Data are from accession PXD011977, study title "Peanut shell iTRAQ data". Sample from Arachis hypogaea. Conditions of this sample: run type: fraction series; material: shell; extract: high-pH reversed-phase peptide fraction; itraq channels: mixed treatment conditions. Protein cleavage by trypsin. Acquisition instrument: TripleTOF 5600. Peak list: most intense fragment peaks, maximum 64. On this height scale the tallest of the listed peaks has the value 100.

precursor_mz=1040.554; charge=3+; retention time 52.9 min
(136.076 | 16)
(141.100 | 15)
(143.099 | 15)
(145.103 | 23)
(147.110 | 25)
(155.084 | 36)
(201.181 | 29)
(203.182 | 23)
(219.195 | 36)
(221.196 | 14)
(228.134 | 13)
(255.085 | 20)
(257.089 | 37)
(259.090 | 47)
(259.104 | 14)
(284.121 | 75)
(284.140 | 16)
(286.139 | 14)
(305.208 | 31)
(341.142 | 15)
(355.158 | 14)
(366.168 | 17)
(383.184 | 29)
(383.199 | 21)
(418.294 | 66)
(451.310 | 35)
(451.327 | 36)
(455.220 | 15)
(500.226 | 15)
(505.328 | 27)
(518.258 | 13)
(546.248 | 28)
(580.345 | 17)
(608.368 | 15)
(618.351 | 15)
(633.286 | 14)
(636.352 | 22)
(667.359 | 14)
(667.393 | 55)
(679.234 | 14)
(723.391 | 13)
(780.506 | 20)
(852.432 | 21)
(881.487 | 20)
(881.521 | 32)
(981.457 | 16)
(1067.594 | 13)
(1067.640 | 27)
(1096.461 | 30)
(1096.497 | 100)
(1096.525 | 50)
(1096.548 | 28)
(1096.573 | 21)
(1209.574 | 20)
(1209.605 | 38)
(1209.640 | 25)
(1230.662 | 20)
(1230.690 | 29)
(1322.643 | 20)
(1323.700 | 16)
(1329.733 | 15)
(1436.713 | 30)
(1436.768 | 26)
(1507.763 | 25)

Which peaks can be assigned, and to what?
451.31 -> y1, 667.39 -> y3, 881.52 -> y5, 1067.64 -> y7, 1230.69 -> y8, 1329.73 -> y9, 418.29 -> b1, 505.33 -> b2, 723.39 -> b4, 852.43 -> b5, 1096.53 -> b7, 1209.61 -> b8, 1436.71 -> b10, 1507.76 -> b11, 618.35 -> b3-H2O, 608.37 -> a3, 284.12 -> internal PGE, 286.14 -> internal GEV, 355.16 -> internal APGE, 633.29 -> internal PGEVYS, 136.08 -> imm. Y

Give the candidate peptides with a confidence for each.
[+304.2054]-ISMSEEDLLNAPGEVYSVTLSEK[+304.2054], secure, 99%